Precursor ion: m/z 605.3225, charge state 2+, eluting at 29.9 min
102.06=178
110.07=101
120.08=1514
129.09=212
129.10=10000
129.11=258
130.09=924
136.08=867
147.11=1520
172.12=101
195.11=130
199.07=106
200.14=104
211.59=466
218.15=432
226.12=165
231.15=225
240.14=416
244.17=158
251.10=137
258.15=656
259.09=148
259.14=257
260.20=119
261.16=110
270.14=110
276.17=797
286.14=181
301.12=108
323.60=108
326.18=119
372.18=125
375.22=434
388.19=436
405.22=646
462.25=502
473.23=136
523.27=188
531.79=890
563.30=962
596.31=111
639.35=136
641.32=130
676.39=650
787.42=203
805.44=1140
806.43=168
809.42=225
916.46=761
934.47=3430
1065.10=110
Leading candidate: FKEEITSVEK
Assignment confidence: 99%
Molecular formula: C54H88N12O19
Monoisotopic mass: 1208.6289 Da
Mass error: +1.3 ppm
Matched intensity: 82%
Protein match: Delta-lactam-biosynthetic de-N-acteylase (CD630_14300, Q18BV2)
Protein positions: 157-166
Species: Clostridioides difficile
Residues the ladder does not order: none
Fragment annotation:
102.06=178 [imm. E]
110.07=101 [?]
120.08=1514 [imm. F]
129.09=212 [?]
129.10=10000 [y1-H2O]
129.11=258 [?]
130.09=924 [y1-NH3]
136.08=867 [?]
147.11=1520 [y1]
172.12=101 [?]
195.11=130 [?]
199.07=106 [?]
200.14=104 [?]
211.59=466 [?]
218.15=432 [?]
226.12=165 [?]
231.15=225 [?]
240.14=416 [?]
244.17=158 [?]
251.10=137 [?]
258.15=656 [y2-H2O]
259.09=148 [int(EE)]
259.14=257 [b2-NH3]
260.20=119 [?]
261.16=110 [?]
270.14=110 [?]
276.17=797 [b2]
286.14=181 [?]
301.12=108 [?]
323.60=108 [?]
326.18=119 [?]
372.18=125 [int(EEI)]
375.22=434 [y3]
388.19=436 [b3-NH3]
405.22=646 [b3]
462.25=502 [y4]
473.23=136 [?]
523.27=188 [b9-H2O 2+]
531.79=890 [y9 2+]
563.30=962 [y5]
596.31=111 [p-H2O 2+]
639.35=136 [?]
641.32=130 [?]
676.39=650 [y6]
787.42=203 [y7-H2O]
805.44=1140 [y7]
806.43=168 [?]
809.42=225 [?]
916.46=761 [b8-H2O]
934.47=3430 [b8]
1065.10=110 [?]

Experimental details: Organism of origin: Clostridioides difficile 630. Enzyme used for proteolysis: trypsin. The instrument was Q Exactive HF, and the fragmentation method was HCD.